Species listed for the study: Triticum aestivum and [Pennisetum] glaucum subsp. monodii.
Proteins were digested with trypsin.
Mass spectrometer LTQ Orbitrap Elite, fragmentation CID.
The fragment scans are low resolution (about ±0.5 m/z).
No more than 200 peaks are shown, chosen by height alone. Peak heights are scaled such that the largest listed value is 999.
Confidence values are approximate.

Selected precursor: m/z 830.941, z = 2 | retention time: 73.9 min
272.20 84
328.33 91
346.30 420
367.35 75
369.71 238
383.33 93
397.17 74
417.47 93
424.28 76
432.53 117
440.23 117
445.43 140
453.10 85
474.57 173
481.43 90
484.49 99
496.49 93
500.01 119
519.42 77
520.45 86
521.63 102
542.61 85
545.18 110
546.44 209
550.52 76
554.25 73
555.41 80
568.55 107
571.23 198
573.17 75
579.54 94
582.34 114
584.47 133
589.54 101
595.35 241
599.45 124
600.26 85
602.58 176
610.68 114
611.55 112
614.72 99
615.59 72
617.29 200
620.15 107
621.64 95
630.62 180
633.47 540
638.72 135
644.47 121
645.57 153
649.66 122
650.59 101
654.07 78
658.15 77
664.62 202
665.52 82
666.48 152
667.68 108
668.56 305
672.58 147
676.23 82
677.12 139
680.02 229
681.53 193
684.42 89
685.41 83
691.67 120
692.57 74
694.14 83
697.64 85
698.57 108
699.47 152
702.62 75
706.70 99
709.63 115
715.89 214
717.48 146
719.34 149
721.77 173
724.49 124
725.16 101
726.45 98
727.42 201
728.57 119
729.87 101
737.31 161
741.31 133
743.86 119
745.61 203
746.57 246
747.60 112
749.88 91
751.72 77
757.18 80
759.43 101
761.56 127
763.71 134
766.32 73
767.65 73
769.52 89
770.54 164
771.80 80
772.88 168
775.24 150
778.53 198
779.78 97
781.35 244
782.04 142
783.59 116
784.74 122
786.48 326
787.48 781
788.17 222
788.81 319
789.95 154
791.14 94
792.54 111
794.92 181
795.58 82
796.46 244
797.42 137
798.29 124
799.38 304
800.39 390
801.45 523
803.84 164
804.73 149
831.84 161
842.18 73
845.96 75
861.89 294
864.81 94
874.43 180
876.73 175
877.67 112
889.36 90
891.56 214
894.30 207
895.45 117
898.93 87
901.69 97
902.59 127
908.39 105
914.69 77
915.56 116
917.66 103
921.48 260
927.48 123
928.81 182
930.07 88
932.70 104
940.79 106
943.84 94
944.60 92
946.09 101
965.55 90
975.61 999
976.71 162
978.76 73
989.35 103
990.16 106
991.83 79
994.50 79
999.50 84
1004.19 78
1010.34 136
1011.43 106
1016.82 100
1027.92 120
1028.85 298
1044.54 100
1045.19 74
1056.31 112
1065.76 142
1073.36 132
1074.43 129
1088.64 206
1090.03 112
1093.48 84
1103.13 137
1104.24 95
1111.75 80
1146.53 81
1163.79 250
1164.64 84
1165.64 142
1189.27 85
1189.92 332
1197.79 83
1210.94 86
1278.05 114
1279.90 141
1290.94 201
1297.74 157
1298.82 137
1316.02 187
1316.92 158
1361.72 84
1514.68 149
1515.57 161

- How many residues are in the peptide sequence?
  16 amino acid residues.

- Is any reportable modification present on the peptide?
  No, none.

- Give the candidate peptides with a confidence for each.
  1) AVEATTLNDISTVAQK, probability 99%

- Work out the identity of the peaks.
  272.20 a3, 328.33 y3-H2O, 346.30 y3, 445.43 y4, 546.44 y5, 555.41 b6-H2O, 633.47 y6, 668.56 b7-H2O, 746.57 y7, 747.60 y7 M+1, 786.48 y15-H2O++, 800.39 b8, 915.56 b9, 975.61 y9, 976.71 y9 M+1, 1088.64 y10, 1189.92 y11, 1297.74 b13-H2O, 1298.82 b13-H2O M+1

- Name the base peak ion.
  That's y9 at m/z 975.61, in other words the last 9 residues (NDISTVAQK), charge 1+.